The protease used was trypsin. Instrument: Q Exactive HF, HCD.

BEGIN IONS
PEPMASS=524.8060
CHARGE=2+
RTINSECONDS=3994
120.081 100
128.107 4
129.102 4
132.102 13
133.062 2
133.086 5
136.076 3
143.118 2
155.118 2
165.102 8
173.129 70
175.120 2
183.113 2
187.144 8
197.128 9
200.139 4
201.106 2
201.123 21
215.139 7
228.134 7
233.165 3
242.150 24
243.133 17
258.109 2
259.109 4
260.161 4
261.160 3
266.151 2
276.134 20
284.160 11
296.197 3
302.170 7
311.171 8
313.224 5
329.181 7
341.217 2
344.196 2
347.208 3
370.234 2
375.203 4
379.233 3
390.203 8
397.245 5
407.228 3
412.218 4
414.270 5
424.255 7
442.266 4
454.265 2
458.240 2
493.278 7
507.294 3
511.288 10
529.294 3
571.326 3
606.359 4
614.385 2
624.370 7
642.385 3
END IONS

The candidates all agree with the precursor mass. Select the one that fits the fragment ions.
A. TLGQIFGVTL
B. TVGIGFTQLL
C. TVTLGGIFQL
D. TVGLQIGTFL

C, which is TVTLGGIFQL. Matched ions (b and y): 2 for A, 2 for B, 7 for C and 2 for D.

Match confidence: confident, 99%
Peak identities: 132.102 is y1 | 260.161 is y2 | 407.228 is y3 | 201.123 is b2 | 302.170 is b3 | 529.294 is b6 | 642.385 is b7 | 242.150 is y2-H2O | 243.133 is y2-NH3 | 390.203 is y3-NH3 | 183.113 is b2-H2O | 284.160 is b3-H2O | 397.245 is b4-H2O | 454.265 is b5-H2O | 511.288 is b6-H2O | 624.370 is b7-H2O | 173.129 is a2 | 614.385 is a7 | 187.144 is TL-CO internal | 197.128 is TL-H2O internal | 215.139 is TL internal | 228.134 is LGG internal | 233.165 is IF-CO internal | 261.160 is IF internal | 276.134 is FQ internal | 329.181 is TLGG internal | 341.217 is LGGI internal | 375.203 is GGIF internal | 120.081 is Imm-F